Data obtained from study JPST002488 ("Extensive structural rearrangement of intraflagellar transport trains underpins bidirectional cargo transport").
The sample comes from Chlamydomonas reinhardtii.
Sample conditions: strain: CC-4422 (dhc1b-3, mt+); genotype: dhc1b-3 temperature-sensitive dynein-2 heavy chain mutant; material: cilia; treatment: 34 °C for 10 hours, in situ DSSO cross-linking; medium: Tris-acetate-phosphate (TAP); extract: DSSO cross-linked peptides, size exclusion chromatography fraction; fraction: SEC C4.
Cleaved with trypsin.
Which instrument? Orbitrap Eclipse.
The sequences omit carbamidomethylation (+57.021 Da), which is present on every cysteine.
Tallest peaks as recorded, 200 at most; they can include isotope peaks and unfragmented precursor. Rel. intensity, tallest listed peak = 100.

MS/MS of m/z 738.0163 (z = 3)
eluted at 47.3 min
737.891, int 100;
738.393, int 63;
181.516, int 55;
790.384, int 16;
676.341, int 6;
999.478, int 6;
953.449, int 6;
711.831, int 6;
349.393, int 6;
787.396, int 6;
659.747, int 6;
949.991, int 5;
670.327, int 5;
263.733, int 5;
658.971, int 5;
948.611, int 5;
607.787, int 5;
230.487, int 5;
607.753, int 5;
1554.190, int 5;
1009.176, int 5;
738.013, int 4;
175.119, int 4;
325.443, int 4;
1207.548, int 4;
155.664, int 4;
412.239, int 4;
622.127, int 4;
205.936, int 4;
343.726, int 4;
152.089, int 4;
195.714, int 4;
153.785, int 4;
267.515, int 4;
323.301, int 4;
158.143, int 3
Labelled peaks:
m/z 790.384: y8
m/z 676.341: y6
m/z 999.478: b9
m/z 953.449: y9
m/z 711.831: b12++
m/z 787.396: b7
m/z 738.013: p+++
m/z 175.119: y1
Sequence: FKGEPEVPDPYYGGPAGFER 90%
Modifications: none
Elemental formula: C103H142N24O31
Calculated mass: 2211.0273 Da
Bonds covered: 6 of 19
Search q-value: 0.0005
Source protein: Phosphotyrosine protein phosphatase I domain-containing protein (CHLRE_14g632767v5, A0A2K3CYU2)
Measured neutral mass: 2211.027 Da
Order not shown by the fragments: F1-V7, P8-D9, P10-Y11, P15-E19